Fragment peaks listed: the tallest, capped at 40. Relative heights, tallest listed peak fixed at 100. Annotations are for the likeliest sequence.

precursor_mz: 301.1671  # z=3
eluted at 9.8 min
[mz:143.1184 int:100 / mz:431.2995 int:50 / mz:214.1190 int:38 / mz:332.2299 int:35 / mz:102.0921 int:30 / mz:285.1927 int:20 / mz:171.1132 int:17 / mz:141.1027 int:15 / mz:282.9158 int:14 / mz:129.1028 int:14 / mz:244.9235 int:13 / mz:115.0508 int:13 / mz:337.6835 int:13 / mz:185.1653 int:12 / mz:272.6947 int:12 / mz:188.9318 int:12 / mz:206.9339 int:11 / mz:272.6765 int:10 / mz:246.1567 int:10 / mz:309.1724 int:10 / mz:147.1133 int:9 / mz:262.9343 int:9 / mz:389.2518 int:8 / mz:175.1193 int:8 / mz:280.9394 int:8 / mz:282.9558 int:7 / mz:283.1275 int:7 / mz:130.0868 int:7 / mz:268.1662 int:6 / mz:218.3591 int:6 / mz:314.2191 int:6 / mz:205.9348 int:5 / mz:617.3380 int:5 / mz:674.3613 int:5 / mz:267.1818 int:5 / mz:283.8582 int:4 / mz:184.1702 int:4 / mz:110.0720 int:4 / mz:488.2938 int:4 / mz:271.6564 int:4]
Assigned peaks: [(175.12, "y1"), (246.16, "y2"), (488.29, "y3"), (617.34, "y4"), (309.17, "y4++"), (674.36, "y5"), (337.68, "y5++"), (171.11, "b2"), (143.12, "a2")]
Sequence: LGGGEK(+114.04)AR
Confidence: 99%
Calculated monoisotopic mass: 900.4777 Da | Error: +1.9 ppm | Explained intensity: 30% | Cleavages seen: 6 of 7 | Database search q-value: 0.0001 | Source protein: Methylcrotonoyl-CoA carboxylase beta chain, mitochondrial (MCCC2, Q9HCC0) | Position in protein: 65-72 | Organism: Homo sapiens | Observed mass: 900.479 Da

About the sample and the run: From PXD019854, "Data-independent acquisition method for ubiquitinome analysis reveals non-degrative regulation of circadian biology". The sample originates from Homo sapiens. The sample: strain: U2OS; material: cells; treatment: MG132 (proteasome inhibitor); dose: 10 µM; time: 4 h; medium: DMEM with 10% fetal bovine serum; extract: diGly (K-ε-GG) antibody enrichment; fraction: pool P1. Protein digestion was performed with trypsin. Data were collected with HCD fragmentation on Q Exactive.